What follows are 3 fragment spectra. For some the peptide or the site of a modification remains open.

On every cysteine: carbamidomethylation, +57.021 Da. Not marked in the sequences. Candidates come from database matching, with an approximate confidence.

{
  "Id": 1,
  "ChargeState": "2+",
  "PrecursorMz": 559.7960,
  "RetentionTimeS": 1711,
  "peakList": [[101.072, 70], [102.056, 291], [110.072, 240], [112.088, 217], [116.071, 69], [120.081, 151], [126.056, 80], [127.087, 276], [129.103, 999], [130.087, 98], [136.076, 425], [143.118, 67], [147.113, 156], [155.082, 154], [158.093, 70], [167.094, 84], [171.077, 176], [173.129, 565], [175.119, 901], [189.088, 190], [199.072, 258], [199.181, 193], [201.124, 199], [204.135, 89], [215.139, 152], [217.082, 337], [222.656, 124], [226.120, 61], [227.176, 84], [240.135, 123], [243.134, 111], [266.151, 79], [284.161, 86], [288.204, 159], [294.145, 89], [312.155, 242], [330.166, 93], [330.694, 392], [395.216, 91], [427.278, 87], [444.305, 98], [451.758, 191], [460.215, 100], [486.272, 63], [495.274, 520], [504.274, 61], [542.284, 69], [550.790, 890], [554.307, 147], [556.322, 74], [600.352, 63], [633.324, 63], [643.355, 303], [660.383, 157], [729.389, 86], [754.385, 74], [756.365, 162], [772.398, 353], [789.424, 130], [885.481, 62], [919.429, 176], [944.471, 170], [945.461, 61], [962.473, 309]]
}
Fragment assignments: y1 175.119, p-H2O++ 550.790, int(SI-CO) 173.129, y8++ 495.274, y5++ 330.694, y6-NH3 772.398, b2 217.082, y5-NH3 643.355, a1 102.056, b2-H2O 199.072, b3-H2O 312.155, Imm-R-NH3 112.088, int(SI) 201.124, y7++ 451.758, a2 189.088, b8 944.471, y5 660.383, int(IE-CO) 215.139, y6 789.424, int(IE) 243.134, y3 444.305, b3 330.166, y6++ 395.216, y3-NH3 427.278, y4-NH3 556.322, y1-NH3 158.093, y8-H2O++ 486.272, y7-NH3 885.481
Peptide matches:
1. ESIESEIRR - 90%
Intensity explained: 57%; Protein: Transitional endoplasmic reticulum ATPase (VCP, P55072)

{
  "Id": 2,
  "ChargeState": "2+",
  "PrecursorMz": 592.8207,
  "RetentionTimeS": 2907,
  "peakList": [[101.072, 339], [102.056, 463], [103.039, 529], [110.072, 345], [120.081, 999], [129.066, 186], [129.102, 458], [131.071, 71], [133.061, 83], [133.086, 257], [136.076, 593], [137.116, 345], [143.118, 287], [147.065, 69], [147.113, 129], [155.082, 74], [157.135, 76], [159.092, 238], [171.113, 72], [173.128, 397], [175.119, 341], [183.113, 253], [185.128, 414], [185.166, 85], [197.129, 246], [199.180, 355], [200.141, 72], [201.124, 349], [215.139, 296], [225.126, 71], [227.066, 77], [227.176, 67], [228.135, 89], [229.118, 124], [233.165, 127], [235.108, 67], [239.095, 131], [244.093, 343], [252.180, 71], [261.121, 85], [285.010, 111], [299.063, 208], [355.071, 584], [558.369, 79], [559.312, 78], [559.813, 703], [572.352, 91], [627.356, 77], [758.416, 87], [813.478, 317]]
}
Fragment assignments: none
Peptide matches: unknown

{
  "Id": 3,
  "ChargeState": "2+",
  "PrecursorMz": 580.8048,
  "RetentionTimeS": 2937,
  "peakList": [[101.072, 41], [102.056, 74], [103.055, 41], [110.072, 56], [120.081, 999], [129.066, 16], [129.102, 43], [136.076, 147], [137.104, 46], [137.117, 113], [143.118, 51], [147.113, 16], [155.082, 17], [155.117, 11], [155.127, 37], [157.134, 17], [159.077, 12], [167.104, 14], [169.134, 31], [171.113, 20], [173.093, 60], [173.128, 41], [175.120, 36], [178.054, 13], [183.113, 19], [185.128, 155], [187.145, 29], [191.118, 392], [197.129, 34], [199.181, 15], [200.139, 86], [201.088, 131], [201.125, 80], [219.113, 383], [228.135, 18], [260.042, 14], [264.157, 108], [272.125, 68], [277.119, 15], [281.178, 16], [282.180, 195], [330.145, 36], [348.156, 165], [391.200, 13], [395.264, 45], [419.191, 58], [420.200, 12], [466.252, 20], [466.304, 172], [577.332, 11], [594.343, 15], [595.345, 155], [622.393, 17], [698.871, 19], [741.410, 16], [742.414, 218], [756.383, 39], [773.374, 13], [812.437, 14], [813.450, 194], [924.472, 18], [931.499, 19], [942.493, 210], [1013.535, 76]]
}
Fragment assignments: none
Peptide matches: unidentified

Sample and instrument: The sample: organism: Homo sapiens; hepatitis C virus; strain: Huh7.5; material: cell lysate streptavidin pull-down; extract: biotinylated proteins, streptavidin enrichment, in-gel trypsin digest. Digestion protease: trypsin. MS instrument: Q Exactive | fragmentation: HCD.